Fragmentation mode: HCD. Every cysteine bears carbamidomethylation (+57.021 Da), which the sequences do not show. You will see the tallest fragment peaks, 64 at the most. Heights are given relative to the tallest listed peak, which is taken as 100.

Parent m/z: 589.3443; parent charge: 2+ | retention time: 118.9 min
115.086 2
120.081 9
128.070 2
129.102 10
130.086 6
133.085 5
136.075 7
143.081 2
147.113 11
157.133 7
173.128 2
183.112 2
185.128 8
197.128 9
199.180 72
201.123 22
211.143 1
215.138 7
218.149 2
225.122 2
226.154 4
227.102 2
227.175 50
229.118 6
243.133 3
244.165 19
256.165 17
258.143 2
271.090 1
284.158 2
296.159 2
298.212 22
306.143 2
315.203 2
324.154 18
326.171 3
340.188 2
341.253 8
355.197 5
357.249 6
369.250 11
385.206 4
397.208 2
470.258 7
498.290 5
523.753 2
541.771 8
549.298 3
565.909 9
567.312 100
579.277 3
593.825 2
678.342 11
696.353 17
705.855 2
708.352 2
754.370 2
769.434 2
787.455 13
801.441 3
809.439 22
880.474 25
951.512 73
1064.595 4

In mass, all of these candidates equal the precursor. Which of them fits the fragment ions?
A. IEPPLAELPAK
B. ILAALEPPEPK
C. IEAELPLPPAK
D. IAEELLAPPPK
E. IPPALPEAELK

ILAALEPPEPK, option B. Matching the b and y ions to the spectrum gives 6 for A, 13 for B, 5 for C, 4 for D and 3 for E.

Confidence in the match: 99%
Explained peaks: 115.086 = AA-CO internal, 129.102 = y1-H2O, 130.086 = y1-NH3, 143.081 = AA internal, 147.113 = y1, 157.133 = LA-CO internal, 185.128 = LA internal, 199.180 = a2, 215.138 = LE-CO internal, 225.122 = LE-H2O internal, 226.154 = y2-H2O, 227.102 = EP internal, 227.175 = b2, 243.133 = LE internal, 244.165 = y2, 256.165 = LAA internal, 284.158 = y5++, 298.212 = b3, 306.143 = EPP-H2O internal, 324.154 = EPP internal, 340.188 = LEP internal, 341.253 = a4, 355.197 = y3-H2O, 369.250 = b4, 385.206 = AALE internal, 470.258 = y4, 549.298 = y5-H2O, 567.312 = y5, 678.342 = y6-H2O, 696.353 = y6, 809.439 = y7, 880.474 = y8, 951.512 = y9, 1064.595 = y10